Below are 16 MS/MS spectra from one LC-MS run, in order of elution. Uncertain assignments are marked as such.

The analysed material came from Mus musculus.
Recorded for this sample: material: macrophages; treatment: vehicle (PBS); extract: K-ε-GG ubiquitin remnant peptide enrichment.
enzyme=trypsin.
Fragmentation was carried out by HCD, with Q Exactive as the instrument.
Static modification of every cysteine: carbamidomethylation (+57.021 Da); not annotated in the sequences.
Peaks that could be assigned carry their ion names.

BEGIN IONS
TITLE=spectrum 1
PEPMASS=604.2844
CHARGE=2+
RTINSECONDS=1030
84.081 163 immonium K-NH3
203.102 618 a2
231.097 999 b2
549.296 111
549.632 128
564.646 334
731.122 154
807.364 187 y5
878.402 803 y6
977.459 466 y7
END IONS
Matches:
  TEVAECK[GG]EK - 0.70
  TEVAECKEK[GG] - 0.20
Species: Mus musculus

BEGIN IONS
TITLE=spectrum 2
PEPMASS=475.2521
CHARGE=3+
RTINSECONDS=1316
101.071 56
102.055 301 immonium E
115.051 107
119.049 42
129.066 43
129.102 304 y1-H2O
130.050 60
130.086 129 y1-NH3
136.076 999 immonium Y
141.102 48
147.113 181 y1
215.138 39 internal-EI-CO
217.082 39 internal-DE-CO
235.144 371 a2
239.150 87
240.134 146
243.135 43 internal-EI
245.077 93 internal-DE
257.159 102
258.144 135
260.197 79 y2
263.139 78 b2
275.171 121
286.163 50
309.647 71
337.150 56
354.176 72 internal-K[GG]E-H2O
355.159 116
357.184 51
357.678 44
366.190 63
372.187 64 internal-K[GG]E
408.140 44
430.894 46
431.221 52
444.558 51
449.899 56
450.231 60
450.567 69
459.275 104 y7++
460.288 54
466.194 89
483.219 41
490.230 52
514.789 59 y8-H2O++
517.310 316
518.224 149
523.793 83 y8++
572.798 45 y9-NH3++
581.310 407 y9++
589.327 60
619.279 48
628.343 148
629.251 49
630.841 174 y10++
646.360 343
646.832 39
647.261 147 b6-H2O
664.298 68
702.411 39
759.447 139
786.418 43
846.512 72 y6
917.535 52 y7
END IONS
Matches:
  YVDEASKK[GG]EIK - 0.55
  YVDEASK[GG]KEIK - 0.40
Species: Mus musculus

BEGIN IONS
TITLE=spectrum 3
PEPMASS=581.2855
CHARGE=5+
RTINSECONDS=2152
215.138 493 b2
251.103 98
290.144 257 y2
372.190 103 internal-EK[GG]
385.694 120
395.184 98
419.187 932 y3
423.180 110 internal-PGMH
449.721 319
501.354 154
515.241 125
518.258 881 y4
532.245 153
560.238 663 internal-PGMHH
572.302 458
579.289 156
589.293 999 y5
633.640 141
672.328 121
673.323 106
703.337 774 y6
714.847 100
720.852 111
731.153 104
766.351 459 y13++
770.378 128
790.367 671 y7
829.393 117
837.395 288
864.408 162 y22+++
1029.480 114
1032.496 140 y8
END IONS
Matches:
  TLPGMHHPIQMKPADSEK[GG]SNAVEDR - 0.90
Error: +1.7 ppm
Species: Mus musculus

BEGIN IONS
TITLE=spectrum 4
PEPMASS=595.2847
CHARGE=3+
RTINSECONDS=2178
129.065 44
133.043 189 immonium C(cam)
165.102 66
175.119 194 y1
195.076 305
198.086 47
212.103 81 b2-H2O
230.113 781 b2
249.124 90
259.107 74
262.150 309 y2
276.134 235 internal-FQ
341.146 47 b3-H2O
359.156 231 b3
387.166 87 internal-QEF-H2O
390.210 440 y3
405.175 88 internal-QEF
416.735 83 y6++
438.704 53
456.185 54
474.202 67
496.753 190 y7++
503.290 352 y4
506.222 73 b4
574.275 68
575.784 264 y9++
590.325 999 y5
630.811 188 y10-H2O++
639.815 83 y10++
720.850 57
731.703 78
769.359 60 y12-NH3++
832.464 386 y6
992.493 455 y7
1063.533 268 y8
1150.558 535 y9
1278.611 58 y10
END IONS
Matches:
  TQEFQSACK[GG]SLQSR - 0.99
Error: +0.2 ppm

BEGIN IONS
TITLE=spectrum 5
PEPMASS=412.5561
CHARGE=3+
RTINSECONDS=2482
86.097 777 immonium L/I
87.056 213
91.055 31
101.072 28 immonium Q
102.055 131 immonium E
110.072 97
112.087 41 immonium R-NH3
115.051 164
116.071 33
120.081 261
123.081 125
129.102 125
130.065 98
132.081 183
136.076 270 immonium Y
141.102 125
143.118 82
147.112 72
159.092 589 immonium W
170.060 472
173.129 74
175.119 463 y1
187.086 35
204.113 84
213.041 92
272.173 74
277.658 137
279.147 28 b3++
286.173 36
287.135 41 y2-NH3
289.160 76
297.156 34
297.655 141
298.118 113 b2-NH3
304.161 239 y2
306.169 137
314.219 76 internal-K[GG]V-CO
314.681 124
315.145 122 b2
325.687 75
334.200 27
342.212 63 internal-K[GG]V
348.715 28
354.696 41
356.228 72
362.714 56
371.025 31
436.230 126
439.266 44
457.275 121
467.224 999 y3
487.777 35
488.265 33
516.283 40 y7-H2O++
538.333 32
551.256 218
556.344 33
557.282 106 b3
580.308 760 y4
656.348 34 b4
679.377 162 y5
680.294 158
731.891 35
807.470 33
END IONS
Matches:
  WQK[GG]VLYER - 0.99
Error: +0.5 ppm
Species: Mus musculus

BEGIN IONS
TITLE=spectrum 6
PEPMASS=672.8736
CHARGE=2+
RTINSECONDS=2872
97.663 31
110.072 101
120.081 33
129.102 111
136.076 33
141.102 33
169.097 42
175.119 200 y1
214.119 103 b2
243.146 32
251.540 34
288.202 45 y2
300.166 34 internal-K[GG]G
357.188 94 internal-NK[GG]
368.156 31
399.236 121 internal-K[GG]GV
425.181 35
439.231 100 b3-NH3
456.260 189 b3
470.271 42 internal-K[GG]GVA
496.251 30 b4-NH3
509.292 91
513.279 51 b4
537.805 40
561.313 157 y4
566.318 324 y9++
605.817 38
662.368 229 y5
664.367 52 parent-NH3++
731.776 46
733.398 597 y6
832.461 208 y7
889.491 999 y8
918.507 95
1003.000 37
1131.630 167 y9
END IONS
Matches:
  VNK[GG]GVATSWLR - 0.99
Error: +1.2 ppm
Species: Mus musculus

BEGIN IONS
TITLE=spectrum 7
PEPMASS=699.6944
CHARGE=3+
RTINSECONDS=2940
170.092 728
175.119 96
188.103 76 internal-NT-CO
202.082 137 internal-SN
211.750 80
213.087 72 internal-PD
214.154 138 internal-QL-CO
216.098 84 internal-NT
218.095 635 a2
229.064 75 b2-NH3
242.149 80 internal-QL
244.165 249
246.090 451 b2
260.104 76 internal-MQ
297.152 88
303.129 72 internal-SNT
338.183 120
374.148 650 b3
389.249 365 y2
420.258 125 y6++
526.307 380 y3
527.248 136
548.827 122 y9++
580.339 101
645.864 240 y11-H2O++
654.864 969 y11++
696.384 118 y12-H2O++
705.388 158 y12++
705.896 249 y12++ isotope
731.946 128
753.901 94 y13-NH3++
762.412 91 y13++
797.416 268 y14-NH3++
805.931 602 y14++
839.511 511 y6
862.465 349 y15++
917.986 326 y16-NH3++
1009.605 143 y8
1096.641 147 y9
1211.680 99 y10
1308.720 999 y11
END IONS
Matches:
  NMQLSNTPDSGISLLHK[GG]K - 0.95
Error: -3.4 ppm

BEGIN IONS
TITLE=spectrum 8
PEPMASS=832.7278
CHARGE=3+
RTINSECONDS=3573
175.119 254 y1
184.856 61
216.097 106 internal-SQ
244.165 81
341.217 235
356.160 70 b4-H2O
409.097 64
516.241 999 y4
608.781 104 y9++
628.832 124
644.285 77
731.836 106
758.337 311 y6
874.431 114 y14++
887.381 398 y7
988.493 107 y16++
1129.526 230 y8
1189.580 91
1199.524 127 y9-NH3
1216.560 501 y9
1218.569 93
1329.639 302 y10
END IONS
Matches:
  SASQM[Oxidation]EVASFLLSK[GG]ENQPEDR - 0.90
Error: +0.7 ppm
Species: Mus musculus

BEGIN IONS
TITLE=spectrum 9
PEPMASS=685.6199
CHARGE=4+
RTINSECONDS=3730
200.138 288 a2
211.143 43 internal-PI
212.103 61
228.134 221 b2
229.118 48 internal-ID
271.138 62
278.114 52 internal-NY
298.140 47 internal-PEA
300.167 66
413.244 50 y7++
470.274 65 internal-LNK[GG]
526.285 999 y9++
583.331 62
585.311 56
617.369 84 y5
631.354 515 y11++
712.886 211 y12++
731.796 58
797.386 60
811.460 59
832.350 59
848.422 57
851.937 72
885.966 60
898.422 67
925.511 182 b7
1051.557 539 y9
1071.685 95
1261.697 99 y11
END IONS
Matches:
  NLNK[GG]IIDINYYPIPEAHLSNKR - 0.90
Error: +0.0 ppm
Species: Mus musculus

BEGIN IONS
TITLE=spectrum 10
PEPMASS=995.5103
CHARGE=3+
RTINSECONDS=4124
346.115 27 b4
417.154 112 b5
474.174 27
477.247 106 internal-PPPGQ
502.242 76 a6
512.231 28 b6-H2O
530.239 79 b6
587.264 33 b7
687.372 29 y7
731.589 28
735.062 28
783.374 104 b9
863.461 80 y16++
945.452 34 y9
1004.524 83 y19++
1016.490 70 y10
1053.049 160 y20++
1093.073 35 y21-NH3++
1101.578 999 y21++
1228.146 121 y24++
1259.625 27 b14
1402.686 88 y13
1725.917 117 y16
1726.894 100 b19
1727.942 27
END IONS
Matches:
  GCGAALGPVPPPGQPLLGSK[GG]AEEALEAAGR - 0.90
Error: -3.2 ppm
Species: Mus musculus

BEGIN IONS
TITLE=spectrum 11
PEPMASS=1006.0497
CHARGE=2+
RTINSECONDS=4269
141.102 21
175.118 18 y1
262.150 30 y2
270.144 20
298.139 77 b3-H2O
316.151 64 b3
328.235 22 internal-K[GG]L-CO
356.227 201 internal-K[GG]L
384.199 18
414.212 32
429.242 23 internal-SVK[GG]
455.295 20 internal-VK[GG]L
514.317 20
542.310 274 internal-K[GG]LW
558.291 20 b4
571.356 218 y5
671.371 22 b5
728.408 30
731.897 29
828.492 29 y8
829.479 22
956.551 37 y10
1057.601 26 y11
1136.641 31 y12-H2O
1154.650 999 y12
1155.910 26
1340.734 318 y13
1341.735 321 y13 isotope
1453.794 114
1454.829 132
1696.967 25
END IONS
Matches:
  [Acetyl]-SSVK[GG]LWPTGASAVPLVSR - 0.99
Error: -2.5 ppm
Species: Mus musculus

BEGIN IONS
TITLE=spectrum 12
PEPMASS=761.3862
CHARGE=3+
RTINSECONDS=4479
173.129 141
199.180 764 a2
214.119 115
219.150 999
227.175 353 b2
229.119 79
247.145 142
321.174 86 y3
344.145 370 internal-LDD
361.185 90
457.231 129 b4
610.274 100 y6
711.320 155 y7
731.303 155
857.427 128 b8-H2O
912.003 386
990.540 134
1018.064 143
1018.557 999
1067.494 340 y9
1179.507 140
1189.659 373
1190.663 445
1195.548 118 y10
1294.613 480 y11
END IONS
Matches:
  ILDDIFASLVQNK[GG]TSSDSSK - 0.90
Error: -3.1 ppm
Species: Mus musculus

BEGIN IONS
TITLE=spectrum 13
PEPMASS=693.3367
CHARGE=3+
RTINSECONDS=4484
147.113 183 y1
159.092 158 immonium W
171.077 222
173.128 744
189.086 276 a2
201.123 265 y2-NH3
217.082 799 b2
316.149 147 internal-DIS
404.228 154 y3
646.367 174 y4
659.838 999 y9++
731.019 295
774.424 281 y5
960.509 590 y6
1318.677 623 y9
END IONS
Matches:
  TDISLDDPNFWQK[GG]WAK - 0.90
Error: -1.1 ppm

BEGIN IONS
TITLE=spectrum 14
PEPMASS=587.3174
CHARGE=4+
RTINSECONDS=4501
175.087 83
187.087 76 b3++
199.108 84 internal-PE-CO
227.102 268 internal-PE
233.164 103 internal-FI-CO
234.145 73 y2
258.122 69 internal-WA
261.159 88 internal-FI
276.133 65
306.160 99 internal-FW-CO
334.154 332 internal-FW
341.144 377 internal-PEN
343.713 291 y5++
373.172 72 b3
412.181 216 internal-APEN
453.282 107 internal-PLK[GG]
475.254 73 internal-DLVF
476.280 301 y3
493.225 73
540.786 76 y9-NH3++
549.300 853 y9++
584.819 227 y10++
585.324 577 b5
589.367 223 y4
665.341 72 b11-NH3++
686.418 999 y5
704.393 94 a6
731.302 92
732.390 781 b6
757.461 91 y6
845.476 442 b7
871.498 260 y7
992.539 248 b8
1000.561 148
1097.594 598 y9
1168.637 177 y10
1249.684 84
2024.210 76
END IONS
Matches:
  KEDLVFIFWAPENAPLK[GG]SK - 0.99
Error: -0.6 ppm
Species: Mus musculus

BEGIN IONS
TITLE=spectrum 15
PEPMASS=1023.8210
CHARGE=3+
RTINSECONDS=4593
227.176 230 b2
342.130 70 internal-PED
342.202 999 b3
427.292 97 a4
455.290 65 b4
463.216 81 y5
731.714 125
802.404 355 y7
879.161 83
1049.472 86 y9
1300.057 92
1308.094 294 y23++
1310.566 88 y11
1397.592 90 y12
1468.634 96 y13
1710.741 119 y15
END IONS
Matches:
  LIDLPEDYSSLINQASNFSCPK[GG]SGGDK - 0.90
Error: +0.5 ppm
Species: Mus musculus

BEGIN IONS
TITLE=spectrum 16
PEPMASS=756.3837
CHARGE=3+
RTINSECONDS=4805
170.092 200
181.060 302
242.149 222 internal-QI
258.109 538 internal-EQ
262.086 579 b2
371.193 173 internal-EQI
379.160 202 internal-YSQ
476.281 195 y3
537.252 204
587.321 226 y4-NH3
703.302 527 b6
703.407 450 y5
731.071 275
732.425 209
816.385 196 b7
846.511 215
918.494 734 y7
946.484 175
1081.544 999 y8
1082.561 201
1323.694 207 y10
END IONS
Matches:
  NM[Oxidation]AEQIIQEIYSQVQSK[GG]K - 0.90
Error: +1.3 ppm
Species: Mus musculus